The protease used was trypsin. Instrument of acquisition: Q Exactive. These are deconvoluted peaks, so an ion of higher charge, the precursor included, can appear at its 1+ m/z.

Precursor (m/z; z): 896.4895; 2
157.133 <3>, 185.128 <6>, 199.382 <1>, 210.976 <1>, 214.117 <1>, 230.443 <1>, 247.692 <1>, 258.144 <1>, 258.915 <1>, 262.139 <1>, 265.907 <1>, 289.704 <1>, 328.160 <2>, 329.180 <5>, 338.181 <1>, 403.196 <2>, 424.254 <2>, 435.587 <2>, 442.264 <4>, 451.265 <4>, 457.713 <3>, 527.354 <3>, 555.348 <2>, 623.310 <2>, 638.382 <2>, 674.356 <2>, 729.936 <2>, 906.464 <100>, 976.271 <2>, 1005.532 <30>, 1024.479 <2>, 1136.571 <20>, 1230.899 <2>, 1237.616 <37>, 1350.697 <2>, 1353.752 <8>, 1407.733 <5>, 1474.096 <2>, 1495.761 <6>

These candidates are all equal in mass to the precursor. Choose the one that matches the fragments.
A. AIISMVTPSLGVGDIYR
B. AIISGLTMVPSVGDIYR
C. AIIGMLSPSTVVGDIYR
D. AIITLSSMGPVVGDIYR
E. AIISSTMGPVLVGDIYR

B - AIISGLTMVPSVGDIYR.

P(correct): 99%
Marked peaks:
338.181	y(2)+
451.265	y(3)+
623.310	y(5)+
906.464	y(8)+
1005.532	y(9)+
1136.571	y(10)+
1237.616	y(11)+
1350.697	y(12)+
1407.733	y(13)+
185.128	b(2)+
442.264	b(5)+
555.348	b(6)+
424.254	b(5)-H2O+
638.382	b(7)-H2O+
157.133	a(2)+
527.354	a(6)+
258.144	ISG internal
403.196	GLTM internal